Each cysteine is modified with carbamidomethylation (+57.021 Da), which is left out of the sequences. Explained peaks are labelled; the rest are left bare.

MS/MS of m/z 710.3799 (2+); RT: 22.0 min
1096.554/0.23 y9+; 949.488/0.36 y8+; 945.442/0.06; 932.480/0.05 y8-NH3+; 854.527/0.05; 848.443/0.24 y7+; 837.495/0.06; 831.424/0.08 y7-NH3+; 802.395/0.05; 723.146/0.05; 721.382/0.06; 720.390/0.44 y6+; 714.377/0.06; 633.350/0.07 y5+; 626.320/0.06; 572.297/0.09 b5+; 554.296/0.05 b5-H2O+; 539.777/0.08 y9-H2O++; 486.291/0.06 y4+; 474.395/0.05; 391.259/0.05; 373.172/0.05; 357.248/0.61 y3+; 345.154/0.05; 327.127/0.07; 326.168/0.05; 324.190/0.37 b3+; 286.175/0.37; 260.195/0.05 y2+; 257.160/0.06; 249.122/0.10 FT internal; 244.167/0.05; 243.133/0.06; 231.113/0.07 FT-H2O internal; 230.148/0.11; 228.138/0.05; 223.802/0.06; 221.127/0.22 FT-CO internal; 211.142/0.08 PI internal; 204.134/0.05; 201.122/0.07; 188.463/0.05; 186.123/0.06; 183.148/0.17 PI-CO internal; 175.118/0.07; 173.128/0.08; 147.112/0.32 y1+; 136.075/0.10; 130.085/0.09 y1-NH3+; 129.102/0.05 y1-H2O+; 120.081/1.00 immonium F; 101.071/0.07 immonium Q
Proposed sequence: [Gln->pyro-Glu]-QLVFTQSFEPIK, 99%
Formula: C68H102N14O19; Intensity explained: 71%; Bond coverage: 9 of 11; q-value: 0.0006; From protein: Probable inactive serine/threonine-protein kinase slob2 (slob2, Q54WZ5); Neutral mass: 1418.745 Da; Order taken from the database: Q1-V3

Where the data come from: Species in the dataset: Dictyostelium discoideum and Salmonella enterica subsp. enterica serovar Typhimurium str. 14028S. Recorded for this sample: fraction: gel slice 4. Proteolytic enzyme: trypsin. Instrument = Q Exactive; fragmentation = HCD.